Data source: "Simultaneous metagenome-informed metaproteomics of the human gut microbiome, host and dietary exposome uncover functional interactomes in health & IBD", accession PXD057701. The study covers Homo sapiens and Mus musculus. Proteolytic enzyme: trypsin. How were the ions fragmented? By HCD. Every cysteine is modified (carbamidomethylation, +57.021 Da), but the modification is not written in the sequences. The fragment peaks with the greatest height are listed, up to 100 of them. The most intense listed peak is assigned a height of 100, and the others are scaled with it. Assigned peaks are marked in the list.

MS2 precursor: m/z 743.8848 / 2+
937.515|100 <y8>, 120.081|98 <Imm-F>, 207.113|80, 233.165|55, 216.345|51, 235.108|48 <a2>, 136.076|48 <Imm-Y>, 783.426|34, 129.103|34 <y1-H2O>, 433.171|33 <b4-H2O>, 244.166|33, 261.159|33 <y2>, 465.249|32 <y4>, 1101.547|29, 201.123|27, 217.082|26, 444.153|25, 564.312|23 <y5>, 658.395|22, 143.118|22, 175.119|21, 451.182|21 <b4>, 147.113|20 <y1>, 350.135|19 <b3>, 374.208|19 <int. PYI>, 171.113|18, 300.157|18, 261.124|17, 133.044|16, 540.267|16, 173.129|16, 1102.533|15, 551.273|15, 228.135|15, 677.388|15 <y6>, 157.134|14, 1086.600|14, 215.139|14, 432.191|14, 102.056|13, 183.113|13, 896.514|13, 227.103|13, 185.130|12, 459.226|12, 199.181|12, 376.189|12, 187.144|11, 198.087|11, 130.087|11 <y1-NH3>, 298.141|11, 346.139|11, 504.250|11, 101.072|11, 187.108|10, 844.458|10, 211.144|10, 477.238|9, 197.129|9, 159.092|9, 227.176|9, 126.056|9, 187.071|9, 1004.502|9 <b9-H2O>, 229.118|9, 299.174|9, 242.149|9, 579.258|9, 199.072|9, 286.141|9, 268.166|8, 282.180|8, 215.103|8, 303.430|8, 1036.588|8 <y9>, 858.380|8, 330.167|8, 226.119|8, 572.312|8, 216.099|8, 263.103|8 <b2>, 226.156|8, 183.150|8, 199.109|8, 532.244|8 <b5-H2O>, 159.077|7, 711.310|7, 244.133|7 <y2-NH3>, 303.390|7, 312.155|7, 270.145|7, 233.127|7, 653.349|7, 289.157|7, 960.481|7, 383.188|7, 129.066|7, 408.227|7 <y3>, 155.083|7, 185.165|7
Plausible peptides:
1) [+27.9949]-SFSTVPYIVGFNK (45%)
2) SFS[+27.9949]TVPYIVGFNK (35%)
3) S[+27.9949]FSTVPYIVGFNK (5%)
Protein match: Carboxylic ester hydrolase (Ces1b, D3Z5G7)
Organism: Mus musculus